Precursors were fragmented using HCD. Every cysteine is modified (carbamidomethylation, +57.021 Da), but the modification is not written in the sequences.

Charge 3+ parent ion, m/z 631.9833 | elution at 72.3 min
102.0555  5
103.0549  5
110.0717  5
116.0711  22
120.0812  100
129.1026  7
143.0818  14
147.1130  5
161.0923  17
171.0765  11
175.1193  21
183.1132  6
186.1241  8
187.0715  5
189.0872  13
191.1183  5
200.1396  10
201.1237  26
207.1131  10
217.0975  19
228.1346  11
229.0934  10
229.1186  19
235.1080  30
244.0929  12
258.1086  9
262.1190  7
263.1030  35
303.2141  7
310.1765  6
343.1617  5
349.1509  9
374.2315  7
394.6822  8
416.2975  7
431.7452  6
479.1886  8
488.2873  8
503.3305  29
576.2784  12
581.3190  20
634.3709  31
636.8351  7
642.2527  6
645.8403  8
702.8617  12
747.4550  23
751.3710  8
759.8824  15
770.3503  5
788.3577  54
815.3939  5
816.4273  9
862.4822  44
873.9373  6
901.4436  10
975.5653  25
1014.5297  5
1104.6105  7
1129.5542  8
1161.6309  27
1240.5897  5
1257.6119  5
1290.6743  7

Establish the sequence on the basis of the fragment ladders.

Converting the precursor at m/z 631.9833 (3+) to neutral mass gives 1892.928 Da.

y ladder from the C-terminus, baseline water + proton = 19.018:
y1 175.1193: +156.1015 = R
y2 303.2141: +128.0948 = K
y3 416.2975: +113.0834 = L/I
y4 503.3305: +87.0330 = S
y5 634.3709: +131.0404 = M
y6 747.4550: +113.0841 = L/I
y7 862.4822: +115.0272 = D
y8 975.5653: +113.0831 = L/I
y9 1104.6105: +129.0452 = E
y10 1161.6309: +57.0204 = G
y11 1290.6743: +129.0434 = E
From the last y ion to the intact peptide (MH+): 603.26 = an unassigned stretch

Putting the steps together: (603.26 Da)EGELDLMSLKR. This is not a full sequence. L = Leu or Ile.

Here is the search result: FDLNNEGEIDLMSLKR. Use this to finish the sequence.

- FDLNN: calculated 603.265, observed 603.26
The peptide's calculated mass is 1892.930 Da.

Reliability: very strong, 99%
Fragment annotation: imm. E = 102.0555; imm. F = 120.0812; y(1) = 175.1193; int. SL-18 = 183.1132; int. EG = 187.0715; y(3)-17^2 = 200.1396; int. SL = 201.1237; int. LN = 228.1346; int. NN = 229.0934; int. DL = 229.1186; a(2) = 235.1080; int. NE = 244.0929; b(2) = 263.1030; y(2) = 303.2141; int. DLN = 343.1617; y(6)^2 = 374.2315; y(3) = 416.2975; y(7)^2 = 431.7452; y(8)^2 = 488.2873; y(4) = 503.3305; y(10)^2 = 581.3190; y(5) = 634.3709; y(11)-18^2 = 636.8351; y(11)^2 = 645.8403; y(12)^2 = 702.8617; y(6) = 747.4550; y(13)-17^2 = 751.3710; y(13)^2 = 759.8824; y(14)^2 = 816.4273; y(7) = 862.4822; y(15)^2 = 873.9373; y(8) = 975.5653; y(9) = 1104.6105; y(10) = 1161.6309; y(11) = 1290.6743